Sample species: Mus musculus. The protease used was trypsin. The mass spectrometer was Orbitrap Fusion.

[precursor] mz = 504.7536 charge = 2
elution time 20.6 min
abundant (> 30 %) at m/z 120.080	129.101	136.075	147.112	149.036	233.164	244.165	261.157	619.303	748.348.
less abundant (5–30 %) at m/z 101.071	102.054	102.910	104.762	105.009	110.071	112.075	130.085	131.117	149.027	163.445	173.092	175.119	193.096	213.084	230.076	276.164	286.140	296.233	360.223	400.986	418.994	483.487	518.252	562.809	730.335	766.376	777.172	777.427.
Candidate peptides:
  FLETGAENK, confident
Mods: none
Elemental formula: C44H69N11O16
Share of listed intensity explained: 50%
Protein match: Guanine nucleotide exchange factor DBS (Mcf2l, Q64096)
Species: Mus musculus
Neutral mass: 1007.493 Da
Order not fixed by the main ion series: F1-L2, E3-T4, G5-A6
Matched peaks: 147.11 y1, 518.25 y5, 261.16 b2, 619.30 b6, 748.35 b7, 129.10 y1-H2O, 130.09 y1-NH3, 730.34 b7-H2O, 233.16 a2, 102.05 Imm-E, 120.08 Imm-F